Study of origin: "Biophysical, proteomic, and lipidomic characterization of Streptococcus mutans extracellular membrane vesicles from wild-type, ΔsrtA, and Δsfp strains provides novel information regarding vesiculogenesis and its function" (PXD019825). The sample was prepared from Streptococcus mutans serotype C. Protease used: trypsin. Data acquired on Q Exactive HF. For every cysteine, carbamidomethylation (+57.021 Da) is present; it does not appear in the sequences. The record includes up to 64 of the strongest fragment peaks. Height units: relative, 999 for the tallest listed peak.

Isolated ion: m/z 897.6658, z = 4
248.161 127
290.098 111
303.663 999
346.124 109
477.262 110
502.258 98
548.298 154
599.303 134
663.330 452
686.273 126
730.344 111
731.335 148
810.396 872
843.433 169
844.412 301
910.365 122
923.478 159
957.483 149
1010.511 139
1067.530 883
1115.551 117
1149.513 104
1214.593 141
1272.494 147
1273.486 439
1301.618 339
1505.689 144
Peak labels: y2 at 248.161, int SSD at 290.098, int TED at 346.124, y4 at 477.262, y5 at 548.298, int PIVSSD at 599.303, y6 at 663.330, y7 at 810.396, b9-NH3 at 910.365, y8 at 923.478, y9 at 1010.511, y10 at 1067.530, y11 at 1214.593, b12 at 1272.494, y12 at 1301.618, y14 at 1505.689
Suggested sequence: AAANESYGYTEDPIVSSDIVGM(+15.99)SFGSLFDATQTK (prob. 90%)
Mods: oxidation on M22
Formula: C156H235N37O58S
Calculated monoisotopic mass: 3586.6297 Da
Precursor error: +1.2 ppm
Intensity explained: 60%
Cleavages seen: 12 of 33
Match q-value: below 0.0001
Measured neutral mass: 3586.634 Da
Stretches of unproven order: A1-D12, P13-V20, G21-M22, T31-Q32, T33-K34